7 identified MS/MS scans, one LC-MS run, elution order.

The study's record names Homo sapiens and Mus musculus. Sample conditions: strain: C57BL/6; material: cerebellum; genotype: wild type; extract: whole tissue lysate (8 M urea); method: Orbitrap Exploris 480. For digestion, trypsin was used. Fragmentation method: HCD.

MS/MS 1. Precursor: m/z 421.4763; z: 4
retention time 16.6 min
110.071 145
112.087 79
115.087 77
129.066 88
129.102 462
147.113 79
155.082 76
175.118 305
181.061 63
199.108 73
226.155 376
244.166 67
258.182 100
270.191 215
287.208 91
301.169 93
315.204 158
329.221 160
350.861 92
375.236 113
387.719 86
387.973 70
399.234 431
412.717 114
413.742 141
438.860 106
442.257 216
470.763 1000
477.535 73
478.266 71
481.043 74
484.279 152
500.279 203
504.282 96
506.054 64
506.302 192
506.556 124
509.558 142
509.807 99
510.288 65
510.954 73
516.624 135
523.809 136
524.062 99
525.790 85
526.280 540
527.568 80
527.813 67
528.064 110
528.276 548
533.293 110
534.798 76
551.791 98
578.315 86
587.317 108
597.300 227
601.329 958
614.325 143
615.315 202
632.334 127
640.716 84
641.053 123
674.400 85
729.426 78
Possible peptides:
  RLEESQGGPKPETVR - 99%
Precursor error: +0.8 ppm
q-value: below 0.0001
Taxon: Mus musculus
Stretches of unproven order: R1-L2, T13-V14
Marked peaks:
R-NH3 immonium: 112.087
GP internal: 155.082
y1: 175.118
PK internal: 226.155
b2: 270.191
y5++: 301.169
y3: 375.236
b3: 399.234
y7++: 413.742
y8++: 442.257
y9++: 470.763
a4: 500.279
y4: 504.282
y10-H2O++: 525.790
y10-NH3++: 526.280
b4: 528.276
y10++: 534.798
y11++: 578.315
a5: 587.317
b5-H2O: 597.300
y5: 601.329
b5: 615.315
y6: 729.426

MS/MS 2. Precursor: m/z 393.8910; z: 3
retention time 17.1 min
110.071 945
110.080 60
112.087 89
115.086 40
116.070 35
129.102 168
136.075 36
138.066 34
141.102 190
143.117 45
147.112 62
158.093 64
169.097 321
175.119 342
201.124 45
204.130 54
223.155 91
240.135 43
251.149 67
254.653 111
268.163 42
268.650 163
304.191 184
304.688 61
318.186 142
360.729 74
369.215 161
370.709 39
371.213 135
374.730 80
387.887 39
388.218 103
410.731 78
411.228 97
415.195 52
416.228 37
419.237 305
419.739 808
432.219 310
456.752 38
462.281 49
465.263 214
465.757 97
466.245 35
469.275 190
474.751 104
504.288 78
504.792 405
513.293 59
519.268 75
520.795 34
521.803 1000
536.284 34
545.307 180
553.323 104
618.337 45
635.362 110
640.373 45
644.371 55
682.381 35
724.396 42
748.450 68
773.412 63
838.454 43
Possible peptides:
  HIREVIQER - 99%
Precursor error: -0.7 ppm
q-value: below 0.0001
Stretches of unproven order: Q7-E8
Marked peaks:
H immonium: 110.071
R-NH3 immonium: 112.087
y1-NH3: 158.093
y1: 175.119
b3++: 204.130
a2: 223.155
b2: 251.149
b4++: 268.650
b5++: 318.186
b6++: 374.730
parent-H2O+++: 387.887
parent-NH3+++: 388.218
y3-NH3: 415.195
y3: 432.219
y7-NH3++: 456.752
y7++: 465.263
y8-NH3++: 513.293
b4-NH3: 519.268
y8++: 521.803
b4: 536.284
y4: 545.307
b5-NH3: 618.337
b5: 635.362
y5: 644.371
b6: 748.450
y6: 773.412

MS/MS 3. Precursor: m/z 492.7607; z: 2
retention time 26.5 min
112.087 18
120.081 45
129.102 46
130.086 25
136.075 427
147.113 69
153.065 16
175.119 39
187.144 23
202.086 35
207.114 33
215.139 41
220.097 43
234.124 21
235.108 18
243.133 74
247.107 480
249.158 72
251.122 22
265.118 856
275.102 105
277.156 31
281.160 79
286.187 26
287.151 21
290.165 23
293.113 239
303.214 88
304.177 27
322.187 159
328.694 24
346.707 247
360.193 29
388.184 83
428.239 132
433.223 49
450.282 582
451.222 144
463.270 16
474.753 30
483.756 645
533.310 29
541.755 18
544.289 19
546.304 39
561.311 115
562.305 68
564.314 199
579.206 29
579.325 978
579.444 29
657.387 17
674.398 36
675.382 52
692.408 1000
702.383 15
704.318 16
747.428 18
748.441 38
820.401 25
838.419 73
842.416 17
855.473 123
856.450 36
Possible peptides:
  EYLEFRK - 99%
Precursor error: -0.8 ppm
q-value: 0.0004
Taxon: Mus musculus
Stretches of unproven order: none
Marked peaks:
R-NH3 immonium: 112.087
F immonium: 120.081
y1-H2O: 129.102
y1-NH3: 130.086
Y immonium: 136.075
y1: 147.113
LE-CO internal: 215.139
LE internal: 243.133
YL-CO internal: 249.158
a2: 265.118
b2-H2O: 275.102
YL internal: 277.156
y4-H2O++: 281.160
y2-NH3: 286.187
y4++: 290.165
b2: 293.113
y2: 303.214
FR internal: 304.177
y5++: 346.707
b3-H2O: 388.184
y6++: 428.239
y3: 450.282
parent-H2O++: 483.756
LEFR internal: 546.304
y4-H2O: 561.311
y4: 579.325
y5-H2O: 674.398
y5-NH3: 675.382
y5: 692.408
b6-H2O: 820.401
y6: 855.473

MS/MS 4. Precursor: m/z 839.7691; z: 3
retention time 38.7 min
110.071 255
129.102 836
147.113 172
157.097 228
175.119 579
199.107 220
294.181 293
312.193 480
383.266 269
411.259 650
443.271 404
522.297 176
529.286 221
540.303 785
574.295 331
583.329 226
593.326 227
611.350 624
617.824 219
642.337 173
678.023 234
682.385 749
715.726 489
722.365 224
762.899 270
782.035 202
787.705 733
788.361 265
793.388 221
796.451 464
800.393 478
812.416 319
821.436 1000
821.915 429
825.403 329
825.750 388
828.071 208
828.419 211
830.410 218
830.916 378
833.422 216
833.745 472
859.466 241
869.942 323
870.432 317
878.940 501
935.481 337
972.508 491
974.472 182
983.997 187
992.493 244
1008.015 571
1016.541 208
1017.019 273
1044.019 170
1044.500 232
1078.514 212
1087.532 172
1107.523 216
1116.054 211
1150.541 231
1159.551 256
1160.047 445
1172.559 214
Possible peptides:
  GWELPGGRPRQPVSTVPEGPASSR - 90%
Precursor error: -1.2 ppm
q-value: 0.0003
Taxon: Mus musculus
Stretches of unproven order: G1-E3, P5-Q11, P12-V13, S14-V16, P17-E18, G19-S23
Marked peaks:
y1: 175.119
y6: 574.295
b11++: 617.824
y13++: 642.337
y21+++: 715.726
y8: 800.393
b16++: 859.466
b18++: 972.508
b19-NH3++: 992.493
y20-NH3++: 1008.015
y20++: 1016.541
y11: 1087.532

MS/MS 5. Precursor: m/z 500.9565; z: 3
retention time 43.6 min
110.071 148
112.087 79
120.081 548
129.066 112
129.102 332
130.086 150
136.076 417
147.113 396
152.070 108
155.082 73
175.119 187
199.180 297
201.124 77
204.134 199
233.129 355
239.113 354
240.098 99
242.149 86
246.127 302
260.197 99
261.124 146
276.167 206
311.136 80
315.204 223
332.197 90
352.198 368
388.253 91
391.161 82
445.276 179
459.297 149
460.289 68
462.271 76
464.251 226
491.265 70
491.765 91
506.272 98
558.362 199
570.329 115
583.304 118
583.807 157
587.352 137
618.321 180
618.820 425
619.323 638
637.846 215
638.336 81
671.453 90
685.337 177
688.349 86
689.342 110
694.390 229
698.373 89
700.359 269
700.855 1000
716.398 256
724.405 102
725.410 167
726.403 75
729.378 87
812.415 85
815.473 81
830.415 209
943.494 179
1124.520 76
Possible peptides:
  ILDRC(+57.02)ATILLQGK - 99%
Precursor error: -1.1 ppm
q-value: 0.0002
Taxon: Mus musculus
Stretches of unproven order: D3-A6
Marked peaks:
R-NH3 immonium: 112.087
y1-H2O: 129.102
y1-NH3: 130.086
y1: 147.113
a2: 199.180
y2: 204.134
y3: 332.197
y4: 445.276
y5: 558.362
y11++: 637.846
y6: 671.453
y12++: 694.390
b6: 729.378
b7-H2O: 812.415
b7: 830.415
b8: 943.494

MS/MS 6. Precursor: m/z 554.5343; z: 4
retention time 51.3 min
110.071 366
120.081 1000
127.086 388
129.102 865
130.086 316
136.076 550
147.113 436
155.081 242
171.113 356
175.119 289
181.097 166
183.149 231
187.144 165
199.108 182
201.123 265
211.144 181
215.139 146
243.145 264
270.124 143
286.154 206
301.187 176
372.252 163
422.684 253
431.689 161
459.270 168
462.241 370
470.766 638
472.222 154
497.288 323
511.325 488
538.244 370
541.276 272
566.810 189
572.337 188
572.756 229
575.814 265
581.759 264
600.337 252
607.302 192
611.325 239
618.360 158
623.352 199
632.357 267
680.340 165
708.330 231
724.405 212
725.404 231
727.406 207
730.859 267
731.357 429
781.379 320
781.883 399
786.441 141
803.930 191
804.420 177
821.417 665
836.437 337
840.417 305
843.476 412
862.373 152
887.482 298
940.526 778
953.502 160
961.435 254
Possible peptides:
  M(+15.99)DDQRVTVNSLPGFQPIGPK - 99%
Precursor error: -1.0 ppm
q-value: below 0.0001
Taxon: Mus musculus
Stretches of unproven order: M1-T7, F14-Q15, P16-I17, G18-P19
Marked peaks:
F immonium: 120.081
y1-H2O: 129.102
y1-NH3: 130.086
y1: 147.113
y3: 301.187
b7-H2O++: 422.684
b7++: 431.689
y9++: 470.766
b8-H2O++: 472.222
y5: 511.325
b9++: 538.244
b10-H2O++: 572.756
b10++: 581.759
y7: 786.441
y8: 843.476
b7: 862.373
y9: 940.526
b8: 961.435

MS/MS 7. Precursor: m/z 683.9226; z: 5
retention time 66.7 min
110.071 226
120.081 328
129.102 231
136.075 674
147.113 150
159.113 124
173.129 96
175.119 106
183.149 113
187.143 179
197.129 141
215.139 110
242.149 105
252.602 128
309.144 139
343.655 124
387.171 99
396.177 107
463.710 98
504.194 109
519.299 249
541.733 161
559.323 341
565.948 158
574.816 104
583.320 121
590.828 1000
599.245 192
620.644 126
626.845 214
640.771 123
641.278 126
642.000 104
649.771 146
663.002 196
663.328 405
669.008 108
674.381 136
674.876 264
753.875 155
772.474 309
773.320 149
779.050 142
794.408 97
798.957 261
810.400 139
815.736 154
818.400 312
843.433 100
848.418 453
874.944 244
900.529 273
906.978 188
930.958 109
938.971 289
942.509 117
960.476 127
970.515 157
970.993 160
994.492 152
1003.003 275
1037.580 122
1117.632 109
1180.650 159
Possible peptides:
  HNHDLSSYQDTIQQLENELRGTKWEM(+15.99)AR - 90%
Precursor error: -7.2 ppm
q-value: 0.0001
Stretches of unproven order: H1-D4, Y8-Q9, N17-R20, G21-A27
Marked peaks:
H immonium: 110.071
Y immonium: 136.075
y1: 175.119
b4++: 252.602
b5++: 309.144
b6-H2O++: 343.655
b7-H2O++: 387.171
b7++: 396.177
b4: 504.194
b9++: 541.733
b10++: 599.245
b11-H2O++: 640.771
b11-H2O++ isotope: 641.278
b11++: 649.771
y16+++: 669.008
y12++: 753.875
y13++: 818.400
y14++: 874.944
y15-CH4SO++: 906.978
y15++: 938.971
y8: 994.492
y16++: 1003.003